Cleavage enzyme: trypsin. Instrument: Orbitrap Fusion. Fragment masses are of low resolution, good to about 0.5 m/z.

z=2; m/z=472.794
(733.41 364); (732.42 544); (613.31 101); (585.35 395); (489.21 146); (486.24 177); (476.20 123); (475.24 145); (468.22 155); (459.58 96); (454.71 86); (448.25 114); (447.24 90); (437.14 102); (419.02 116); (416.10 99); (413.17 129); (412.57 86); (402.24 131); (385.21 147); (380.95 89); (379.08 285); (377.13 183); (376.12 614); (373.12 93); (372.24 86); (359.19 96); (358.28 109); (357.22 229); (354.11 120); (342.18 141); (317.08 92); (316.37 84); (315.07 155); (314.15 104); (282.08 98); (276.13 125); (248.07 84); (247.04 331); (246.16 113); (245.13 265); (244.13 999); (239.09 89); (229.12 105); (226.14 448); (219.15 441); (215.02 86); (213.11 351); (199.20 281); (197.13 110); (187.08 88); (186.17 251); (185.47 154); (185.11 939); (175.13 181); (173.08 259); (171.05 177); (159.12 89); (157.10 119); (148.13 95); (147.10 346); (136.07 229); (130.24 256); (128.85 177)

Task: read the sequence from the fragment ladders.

The neutral mass of the precursor (m/z 472.794, 2+) is 943.573 Da.

From a start of water plus a proton (19.018), the y ions read from the C-terminal end:
y1 147.10: +128.08 = K/Q
y2 244.13: +97.03 = P
y3 357.22: +113.09 = L/I
y4 486.24: +129.02 = E
y5 585.35: +99.11 = V
y6 732.42: +147.07 = F
The gap from the last y ion to the whole peptide (MH+) is 212.16, which corresponds to possibly D + P, or L/I + V (order not shown)

That gives <212.16>FVELP(K/Q); these steps do not settle the rest. Each L may be isoleucine.

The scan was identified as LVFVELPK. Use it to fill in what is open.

Gap 212.16 -> LV (212.152)
The peptide's calculated mass is 943.574 Da.

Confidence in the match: 99%
Fragment assignments: 147.10: y1; 244.13: y2; 357.22: y3; 486.24: y4; 585.35: y5; 732.42: y6; 213.11: b2; 226.14: y2-H2O; 468.22: y4-H2O; 342.18: b3-H2O; 185.11: a2